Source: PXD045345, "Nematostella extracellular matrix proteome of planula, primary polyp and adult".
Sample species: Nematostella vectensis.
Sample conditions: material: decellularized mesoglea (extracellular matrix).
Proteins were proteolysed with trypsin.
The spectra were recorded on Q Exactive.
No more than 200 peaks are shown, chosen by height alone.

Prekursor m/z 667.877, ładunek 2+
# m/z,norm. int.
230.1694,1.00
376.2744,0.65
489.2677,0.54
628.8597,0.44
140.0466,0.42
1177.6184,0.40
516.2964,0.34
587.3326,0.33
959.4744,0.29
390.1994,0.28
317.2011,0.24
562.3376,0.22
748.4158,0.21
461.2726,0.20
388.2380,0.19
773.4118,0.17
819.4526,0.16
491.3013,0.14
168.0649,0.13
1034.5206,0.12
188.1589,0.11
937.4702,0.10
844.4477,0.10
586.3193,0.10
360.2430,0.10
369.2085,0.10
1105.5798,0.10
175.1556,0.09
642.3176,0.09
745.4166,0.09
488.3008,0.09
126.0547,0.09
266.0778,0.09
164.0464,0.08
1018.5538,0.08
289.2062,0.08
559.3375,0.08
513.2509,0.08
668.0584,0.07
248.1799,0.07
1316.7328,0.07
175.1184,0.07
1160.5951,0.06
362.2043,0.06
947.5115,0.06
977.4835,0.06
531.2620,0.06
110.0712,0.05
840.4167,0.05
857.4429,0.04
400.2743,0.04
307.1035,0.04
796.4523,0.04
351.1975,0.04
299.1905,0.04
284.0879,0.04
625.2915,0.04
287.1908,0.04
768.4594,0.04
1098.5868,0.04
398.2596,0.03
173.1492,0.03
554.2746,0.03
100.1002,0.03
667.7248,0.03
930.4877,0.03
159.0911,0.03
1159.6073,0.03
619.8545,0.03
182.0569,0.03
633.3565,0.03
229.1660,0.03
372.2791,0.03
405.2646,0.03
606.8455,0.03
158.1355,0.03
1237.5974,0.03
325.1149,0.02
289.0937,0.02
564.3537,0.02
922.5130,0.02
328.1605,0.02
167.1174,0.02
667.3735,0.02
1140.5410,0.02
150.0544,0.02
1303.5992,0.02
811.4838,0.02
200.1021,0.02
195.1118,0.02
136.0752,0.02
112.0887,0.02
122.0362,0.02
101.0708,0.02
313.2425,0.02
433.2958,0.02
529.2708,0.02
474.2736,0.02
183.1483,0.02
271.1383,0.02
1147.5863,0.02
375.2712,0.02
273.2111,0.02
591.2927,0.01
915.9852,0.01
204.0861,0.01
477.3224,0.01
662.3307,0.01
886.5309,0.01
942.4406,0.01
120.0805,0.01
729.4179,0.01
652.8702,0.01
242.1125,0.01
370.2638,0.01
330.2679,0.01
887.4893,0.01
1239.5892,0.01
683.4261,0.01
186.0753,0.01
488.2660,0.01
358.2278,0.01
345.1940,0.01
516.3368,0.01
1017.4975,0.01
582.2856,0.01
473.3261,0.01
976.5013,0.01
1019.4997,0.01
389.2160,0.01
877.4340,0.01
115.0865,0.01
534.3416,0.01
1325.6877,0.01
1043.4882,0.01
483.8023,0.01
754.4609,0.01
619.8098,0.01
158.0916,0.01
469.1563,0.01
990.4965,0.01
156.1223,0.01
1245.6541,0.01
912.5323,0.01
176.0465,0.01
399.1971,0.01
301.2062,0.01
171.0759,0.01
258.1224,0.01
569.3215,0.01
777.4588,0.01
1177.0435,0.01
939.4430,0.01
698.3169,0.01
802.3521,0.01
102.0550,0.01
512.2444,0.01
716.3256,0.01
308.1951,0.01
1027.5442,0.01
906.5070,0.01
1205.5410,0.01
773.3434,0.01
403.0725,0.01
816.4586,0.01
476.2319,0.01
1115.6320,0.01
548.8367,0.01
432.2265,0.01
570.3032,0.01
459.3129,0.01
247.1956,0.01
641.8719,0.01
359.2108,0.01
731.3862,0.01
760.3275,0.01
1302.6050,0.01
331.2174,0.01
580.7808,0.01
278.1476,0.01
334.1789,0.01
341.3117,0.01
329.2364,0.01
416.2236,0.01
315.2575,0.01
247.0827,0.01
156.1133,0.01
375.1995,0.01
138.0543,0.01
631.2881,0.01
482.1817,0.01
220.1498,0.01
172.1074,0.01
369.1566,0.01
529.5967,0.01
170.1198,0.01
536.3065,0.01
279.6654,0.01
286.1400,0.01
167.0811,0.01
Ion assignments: y1 = 376.2744 | y2 = 491.3013 | y3 = 562.3376 | y4 = 748.4158 | y5 = 819.4526 | y6 = 947.5115 | y7 = 1018.5538 | b1 = 317.2011 | b2 = 388.2380 | b3 = 516.2964 | b4 = 587.3326 | b5 = 773.4118 | b6 = 844.4477 | b7 = 959.4744 | y2-NH3 = 474.2736 | y4-NH3 = 731.3862 | y6-NH3 = 930.4877 | b4-H2O = 569.3215 | b4-NH3 = 570.3032 | b7-NH3 = 942.4406 | a1 = 289.2062 | a2 = 360.2430 | a3 = 488.3008 | a4 = 559.3375 | a5 = 745.4166 | a6 = 816.4586 | int(AQA) = 271.1383 | imm. Q = 101.0708 | imm. W = 159.0911 | whole tag = 230.1694
Plausible peptides:
1. [+229.1629]-SAQAWADK[+229.1629] - 0.99
Mods: a TMT 6/10/11-plex tag on the N-terminus and a TMT 6/10/11-plex tag on K8; Elemental formula: C54[13C]8H97N13[15N]2O17; Matched intensity: 43%; Bonds covered: 7 of 7; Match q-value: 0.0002; Taxon: Nematostella vectensis; Observed mass: 1333.739 Da; Residues whose order the peaks leave open: none